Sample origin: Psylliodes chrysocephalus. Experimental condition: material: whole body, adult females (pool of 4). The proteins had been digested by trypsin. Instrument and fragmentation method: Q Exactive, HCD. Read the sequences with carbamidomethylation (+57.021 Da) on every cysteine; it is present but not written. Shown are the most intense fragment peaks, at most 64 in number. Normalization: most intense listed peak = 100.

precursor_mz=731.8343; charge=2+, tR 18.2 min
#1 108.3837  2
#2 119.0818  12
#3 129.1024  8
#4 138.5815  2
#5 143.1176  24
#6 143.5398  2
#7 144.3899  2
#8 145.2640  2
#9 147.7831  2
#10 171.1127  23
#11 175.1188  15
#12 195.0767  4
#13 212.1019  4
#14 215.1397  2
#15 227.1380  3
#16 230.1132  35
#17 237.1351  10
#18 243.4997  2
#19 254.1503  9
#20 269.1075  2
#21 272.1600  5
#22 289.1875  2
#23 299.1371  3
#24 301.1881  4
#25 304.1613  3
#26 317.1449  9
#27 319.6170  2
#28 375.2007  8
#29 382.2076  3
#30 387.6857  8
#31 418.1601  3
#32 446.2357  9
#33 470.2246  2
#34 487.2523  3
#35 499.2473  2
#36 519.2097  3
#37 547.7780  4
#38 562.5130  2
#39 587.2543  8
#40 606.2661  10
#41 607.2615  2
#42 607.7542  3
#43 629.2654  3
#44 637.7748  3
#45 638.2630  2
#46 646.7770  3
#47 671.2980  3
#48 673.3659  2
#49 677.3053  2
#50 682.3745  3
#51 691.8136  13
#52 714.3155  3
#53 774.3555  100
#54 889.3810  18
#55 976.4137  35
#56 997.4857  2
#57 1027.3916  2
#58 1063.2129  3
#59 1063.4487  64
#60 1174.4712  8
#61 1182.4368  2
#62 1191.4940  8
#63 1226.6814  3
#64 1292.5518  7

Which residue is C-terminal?
Arginine (R)

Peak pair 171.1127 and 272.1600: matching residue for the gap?
They sit 101.0473 apart, and that matches threonine (T) (residue mass 101.0477).

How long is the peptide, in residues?
The peptide has 14 residues.

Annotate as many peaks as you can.
175.1188 → y1 +R
304.1613 → y2 +E
375.2007 → y3 +A
446.2357 → y4 +A
606.2661 → y5 +C
677.3053 → y6 +A
774.3555 → y7 +P
387.6857 → y7 2+
889.3810 → y8 +D
976.4137 → y9 +S
1063.4487 → y10 +S
1191.4940 → y11 +Q
1292.5518 → y12 +T
646.7770 → y12 2+
171.1127 → b2 +GI
272.1600 → b3 +T
487.2523 → b5 +QS
1174.4712 → y11-NH3
587.2543 → y11-H2O 2+
637.7748 → y12-H2O 2+
638.2630 → y12-NH3 2+
254.1503 → b3-H2O
382.2076 → b4-H2O
470.2246 → b5-NH3
671.2980 → b7-H2O
143.1176 → a2
212.1019 → TQ-H2O internal
215.1397 → IT internal
230.1132 → TQ internal
299.1371 → TQS-H2O internal
317.1449 → TQS internal

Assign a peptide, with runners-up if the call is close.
{"GITQSSDPACAAER": "secure, 99%"}

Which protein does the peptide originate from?
Uridine 5'-monophosphate synthase (PSYICH_LOCUS11791, A0A9P0GGE8), residues 445 to 458.